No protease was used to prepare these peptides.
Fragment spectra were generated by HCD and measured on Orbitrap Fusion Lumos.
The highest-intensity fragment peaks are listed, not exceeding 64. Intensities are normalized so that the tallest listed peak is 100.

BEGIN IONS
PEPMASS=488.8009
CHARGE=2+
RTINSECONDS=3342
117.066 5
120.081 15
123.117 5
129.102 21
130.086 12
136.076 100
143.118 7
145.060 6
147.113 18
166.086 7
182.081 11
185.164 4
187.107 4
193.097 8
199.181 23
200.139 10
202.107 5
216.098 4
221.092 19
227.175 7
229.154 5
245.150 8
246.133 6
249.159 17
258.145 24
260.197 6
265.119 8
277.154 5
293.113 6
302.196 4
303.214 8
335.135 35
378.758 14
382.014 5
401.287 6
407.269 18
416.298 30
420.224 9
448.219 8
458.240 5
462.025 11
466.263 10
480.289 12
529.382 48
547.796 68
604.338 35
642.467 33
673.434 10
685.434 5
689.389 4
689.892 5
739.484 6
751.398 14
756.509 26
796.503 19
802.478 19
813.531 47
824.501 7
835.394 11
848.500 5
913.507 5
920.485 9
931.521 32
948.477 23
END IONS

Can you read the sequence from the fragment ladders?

Precursor m/z = 488.8009, charge = 2+, neutral mass = 975.587 Da.

y ladder (C-terminus first), start = water + proton (19.018):
y1 147.113: +128.095 = K
y2 303.214: +156.101 = R
y3 416.298: +113.084 = L/I
y4 529.382: +113.084 = L/I
y5 642.467: +113.085 = L/I
y6 756.509: +114.042 = N
y7 813.531: +57.022 = G
Step from the last y ion to MH+: 163.06 = Y

From a start of one proton (1.007), the b ions read from the N-terminal end:
b2 221.092: +220.085 = a gap (could be G + Y, in either order)
b3 335.135: +114.043 = N
b4 448.219: +113.084 = L/I

The matched peptide reads YGNLILRK and has a calculated mass of 975.587 Da. Telling L from I takes more than these masses.

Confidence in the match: 99%
Interpreted peaks:
* 129.102 = y1-H2O
* 130.086 = y1-NH3
* 136.076 = imm. Y
* 147.113 = y1
* 193.097 = a2
* 199.181 = int LI-CO
* 221.092 = b2
* 227.175 = int LI
* 303.214 = y2
* 335.135 = b3
* 378.758 = y6²⁺
* 407.269 = y7²⁺
* 416.298 = y3
* 420.224 = a4
* 448.219 = b4
* 480.289 = precursor-NH3²⁺
* 529.382 = y4
* 642.467 = y5
* 739.484 = y6-NH3
* 756.509 = y6
* 796.503 = y7-NH3
* 813.531 = y7